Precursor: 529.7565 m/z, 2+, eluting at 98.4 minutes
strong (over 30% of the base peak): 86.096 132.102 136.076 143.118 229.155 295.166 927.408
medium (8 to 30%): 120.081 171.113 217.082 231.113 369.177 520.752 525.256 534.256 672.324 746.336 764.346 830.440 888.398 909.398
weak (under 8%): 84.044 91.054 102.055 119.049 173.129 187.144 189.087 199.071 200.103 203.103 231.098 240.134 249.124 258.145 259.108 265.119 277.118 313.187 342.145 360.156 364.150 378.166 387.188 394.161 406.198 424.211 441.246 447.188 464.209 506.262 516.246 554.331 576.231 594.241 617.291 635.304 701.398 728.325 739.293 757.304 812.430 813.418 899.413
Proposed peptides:
#1 GLSEFTEYL 99%
Modifications: none
Monoisotopic mass: 1057.4968 Da
Explained intensity: 84%
Taxon: Homo sapiens
Order not shown by the fragments: G1-L2
Peak annotations: 136.076: Y immonium | 86.096: L/I immonium | 132.102: y1 | 295.166: y2 | 143.118: a2 | 927.408: b8 | 764.346: b7 | 120.081: F immonium | 909.398: b8-18 | 746.336: b7-18 | 171.113: b2 | 525.256: y4 | 672.324: y5 | 217.082: int(SE) | 534.256: b5 | 231.113: int(FT-18) | 520.752: parent-18(2+) | 369.177: b4-18 | 888.398: y7 | 102.055: E immonium | 231.098: int(TE) | 360.156: int(EFT-18) | 249.124: int(FT) | 635.304: b6 | 424.211: y3 | 240.134: b3-18 | 258.145: b3 | 387.188: b4 | 84.044: E-18 immonium | 617.291: b6-18 | 364.150: int(SEF) | 516.246: b5-18 | 189.087: int(SE-28) | 199.071: int(SE-18) | 394.161: int(TEY) | 378.166: int(EFT) | 899.413: a8 | 277.118: int(EF) | 506.262: a5 | 203.103: int(TE-28) | 406.198: y3-18 | 259.108: int(EF-18)
Likely co-fragmented peptide: QLAQIFEPL (2+), giving 229.155: y2 | 313.187: b3 | 441.246: b4 | 554.331: b5 | 701.398: b6 | 830.440: b7

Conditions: The sample derives from Homo sapiens. Sample details: run type: fraction series; strain: SK-N-MC expressing HLA-A*02:01; material: cells; health: Ewing sarcoma; treatment: interferon gamma; dose: 100 IU/mL; time: 24 h; extract: HLA class I peptides (bb7.2 immunoprecipitation); fraction: 2. The samples were not digested with a protease. Acquisition: HCD on Orbitrap Fusion.